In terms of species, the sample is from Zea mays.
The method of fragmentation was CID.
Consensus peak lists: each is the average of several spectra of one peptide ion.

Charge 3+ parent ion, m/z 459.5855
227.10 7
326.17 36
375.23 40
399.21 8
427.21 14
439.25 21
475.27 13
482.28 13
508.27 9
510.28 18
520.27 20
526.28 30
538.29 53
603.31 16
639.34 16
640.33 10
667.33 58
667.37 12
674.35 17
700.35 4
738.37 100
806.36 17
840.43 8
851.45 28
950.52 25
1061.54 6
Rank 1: VTPEVIAEYTVR
ID confidence: likely
Other candidates: VTPEVIAQ[Deamidated]YTVR (unlikely)
Fragment ions (top candidate): y3 at 375.23, y4 at 538.29, y5 at 667.33, y6 at 738.37, y7 at 851.45, y8 at 950.52, y11++ at 639.34, b4 at 427.21, b5 at 526.28, y4-H2O at 520.27, y9-H2O at 1061.54, b5-H2O at 508.27, a4 at 399.21, int. PE at 227.10, int. PEV at 326.17, int. PEVI at 439.25, int. PEVIA at 510.28